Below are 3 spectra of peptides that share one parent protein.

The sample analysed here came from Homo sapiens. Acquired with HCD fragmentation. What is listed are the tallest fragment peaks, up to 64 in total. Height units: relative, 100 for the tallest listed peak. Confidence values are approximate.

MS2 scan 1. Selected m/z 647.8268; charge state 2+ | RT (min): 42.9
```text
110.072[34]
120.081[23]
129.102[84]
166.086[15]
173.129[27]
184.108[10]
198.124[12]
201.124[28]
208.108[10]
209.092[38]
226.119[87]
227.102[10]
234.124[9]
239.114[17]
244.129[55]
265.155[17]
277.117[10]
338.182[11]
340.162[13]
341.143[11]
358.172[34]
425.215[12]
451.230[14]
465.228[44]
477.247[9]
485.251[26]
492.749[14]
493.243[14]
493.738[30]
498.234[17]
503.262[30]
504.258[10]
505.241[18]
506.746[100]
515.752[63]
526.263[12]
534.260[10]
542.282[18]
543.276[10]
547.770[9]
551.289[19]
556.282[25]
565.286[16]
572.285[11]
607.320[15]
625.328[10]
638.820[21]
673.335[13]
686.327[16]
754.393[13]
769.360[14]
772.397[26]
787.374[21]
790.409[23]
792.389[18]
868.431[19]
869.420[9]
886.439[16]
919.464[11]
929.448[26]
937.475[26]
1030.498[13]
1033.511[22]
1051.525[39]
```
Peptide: DKNFSSLHTVF
Certainty: secure, 99%
Fragment ions: 166.086 [y1], 265.155 [y2], 503.262 [y4], 790.409 [y7], 937.475 [y8], 1051.525 [y9], 526.263 [y9^2], 244.129 [b2], 358.172 [b3], 505.241 [b4], 792.389 [b7], 929.448 [b8], 465.228 [b8^2], 1030.498 [b9], 515.752 [b9^2], 565.286 [b10^2], 485.251 [y4-18], 772.397 [y7-18], 919.464 [y8-18], 1033.511 [y9-18], 226.119 [b2-18], 227.102 [b2-17], 341.143 [b3-17], 506.746 [b9-18^2], 556.282 [b10-18^2], 477.247 [a4], 638.820 [p-18^2], 173.129 [SL-28 internal], 201.124 [SL internal], 239.114 [HT internal], 338.182 [SLH internal], 425.215 [SSLH internal], 110.072 [Imm-H], 120.081 [Imm-F]

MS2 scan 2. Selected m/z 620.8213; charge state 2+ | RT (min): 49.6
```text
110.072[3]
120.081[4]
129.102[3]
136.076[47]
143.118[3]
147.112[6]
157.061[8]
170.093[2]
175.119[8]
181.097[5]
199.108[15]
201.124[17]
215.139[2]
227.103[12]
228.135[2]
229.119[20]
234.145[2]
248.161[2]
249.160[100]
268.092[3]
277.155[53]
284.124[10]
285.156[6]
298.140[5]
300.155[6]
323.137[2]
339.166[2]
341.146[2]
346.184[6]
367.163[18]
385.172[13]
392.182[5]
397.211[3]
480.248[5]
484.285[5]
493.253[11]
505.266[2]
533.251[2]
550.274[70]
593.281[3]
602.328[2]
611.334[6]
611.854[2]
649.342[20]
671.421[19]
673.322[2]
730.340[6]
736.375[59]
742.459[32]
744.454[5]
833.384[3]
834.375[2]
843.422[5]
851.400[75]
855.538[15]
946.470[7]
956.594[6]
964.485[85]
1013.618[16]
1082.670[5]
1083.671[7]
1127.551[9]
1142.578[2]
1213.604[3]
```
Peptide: LYIDSVGFNGR
Certainty: secure, 99%
Fragment ions: 175.119 [y1], 346.184 [y3], 493.253 [y4], 550.274 [y5], 649.342 [y6], 736.375 [y7], 851.400 [y8], 964.485 [y9], 1127.551 [y10], 277.155 [b2], 505.266 [b4], 533.251 [y5-17], 833.384 [y8-18], 834.375 [y8-17], 946.470 [y9-18], 249.160 [a2], 201.124 [ID-28 internal], 229.119 [ID internal], 392.182 [YID internal], 120.081 [Imm-F], 136.076 [Imm-Y]

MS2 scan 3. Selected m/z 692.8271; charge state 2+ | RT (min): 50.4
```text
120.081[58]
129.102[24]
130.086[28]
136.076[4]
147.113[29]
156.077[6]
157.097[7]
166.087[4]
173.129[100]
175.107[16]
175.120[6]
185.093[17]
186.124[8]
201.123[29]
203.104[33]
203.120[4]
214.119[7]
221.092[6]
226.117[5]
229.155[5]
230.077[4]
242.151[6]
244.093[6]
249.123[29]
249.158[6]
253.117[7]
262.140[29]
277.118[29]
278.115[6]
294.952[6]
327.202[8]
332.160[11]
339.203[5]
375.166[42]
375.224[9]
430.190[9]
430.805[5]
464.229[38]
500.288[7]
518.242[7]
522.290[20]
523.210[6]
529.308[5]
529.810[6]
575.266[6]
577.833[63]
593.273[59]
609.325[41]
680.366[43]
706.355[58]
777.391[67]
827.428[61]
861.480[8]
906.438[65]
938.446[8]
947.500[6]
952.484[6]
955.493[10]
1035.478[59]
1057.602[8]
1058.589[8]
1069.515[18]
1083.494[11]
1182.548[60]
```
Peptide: TTFEEALEMASR
Certainty: secure, 99%
Fragment ions: 175.120 [y1], 464.229 [y4], 593.273 [y5], 706.355 [y6], 777.391 [y7], 906.438 [y8], 1035.478 [y9], 518.242 [y9^2], 1182.548 [y10], 203.104 [b2], 575.266 [y5-18], 185.093 [b2-18], 332.160 [b3-18], 175.107 [a2], 249.123 [TF internal], 277.118 [FE internal], 120.081 [Imm-F]

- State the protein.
  Pantothenate kinase 2, mitochondrial (PANK2, Q9BZ23).

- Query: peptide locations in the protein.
  DKNFSSLHTVF (301-311), LYIDSVGFNGR (347-357), TTFEEALEMASR (429-440).

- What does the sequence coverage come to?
  6% of the sequence (34 out of 570 residues).